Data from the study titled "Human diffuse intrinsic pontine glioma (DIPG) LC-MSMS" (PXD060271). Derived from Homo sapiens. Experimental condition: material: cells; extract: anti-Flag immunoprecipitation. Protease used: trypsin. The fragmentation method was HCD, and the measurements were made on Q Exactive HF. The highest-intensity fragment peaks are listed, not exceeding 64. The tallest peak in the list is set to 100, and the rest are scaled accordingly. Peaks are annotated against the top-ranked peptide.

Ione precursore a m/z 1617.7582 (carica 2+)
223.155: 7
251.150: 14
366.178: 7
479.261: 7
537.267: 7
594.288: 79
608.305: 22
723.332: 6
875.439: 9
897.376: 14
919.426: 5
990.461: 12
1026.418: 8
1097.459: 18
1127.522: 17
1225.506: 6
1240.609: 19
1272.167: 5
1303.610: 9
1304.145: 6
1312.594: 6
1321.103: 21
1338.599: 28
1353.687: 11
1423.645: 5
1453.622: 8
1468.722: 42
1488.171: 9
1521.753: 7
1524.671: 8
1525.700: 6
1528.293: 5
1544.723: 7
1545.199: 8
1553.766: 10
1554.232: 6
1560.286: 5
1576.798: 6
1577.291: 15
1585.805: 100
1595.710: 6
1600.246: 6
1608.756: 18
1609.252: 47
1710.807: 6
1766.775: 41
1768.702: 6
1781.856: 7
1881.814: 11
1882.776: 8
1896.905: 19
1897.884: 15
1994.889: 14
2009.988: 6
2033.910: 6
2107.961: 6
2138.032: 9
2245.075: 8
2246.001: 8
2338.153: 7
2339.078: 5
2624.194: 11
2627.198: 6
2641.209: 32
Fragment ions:
y4 537.267
y5 +A 608.305
y6 +D 723.332
y7 +C(+71.04) 897.376
y8 +E 1026.418
y9 +A 1097.459
y10 +Q 1225.506
y11 +L 1338.599
y12 +D 1453.622
y13 +A 1524.671
y14 +A 1595.710
y16 +GN 1766.775
y17 +D 1881.814
y18 +L 1994.889
y19 +I 2107.961
y24 2641.209
y24++ 1321.103
b2 +HI 251.150
b3 +D 366.178
b4 +I 479.261
b5 +D 594.288
b8 +PNN 919.426
b9 +A 990.461
b10 +H 1127.522
b11 +I 1240.609
b12 +L 1353.687
b13 +D 1468.722
b16 +GNA 1710.807
b17 +A 1781.856
b18 +D 1896.905
b19 +L 2009.988
b20 +Q 2138.032
b24 2627.198
y24-NH3 2624.194
y24-NH3++ 1312.594
a2 223.155
prec-H2O++ 1608.756
prec-NH3++ 1609.252
Candidate: HIDIDPNNAHILDGNAADLQAEC(+71.04)DAFENK, 90%
PTMs: propionamide on C23 | Theoretical neutral mass: 3233.4684 Da | Mass error: +10.3 ppm | Intensity explained: 68% | Backbone bonds with an ion: 21 of 28 | Taxon: Homo sapiens | Order taken from the database: H1-I2, P6-N8, G14-N15, F26-K29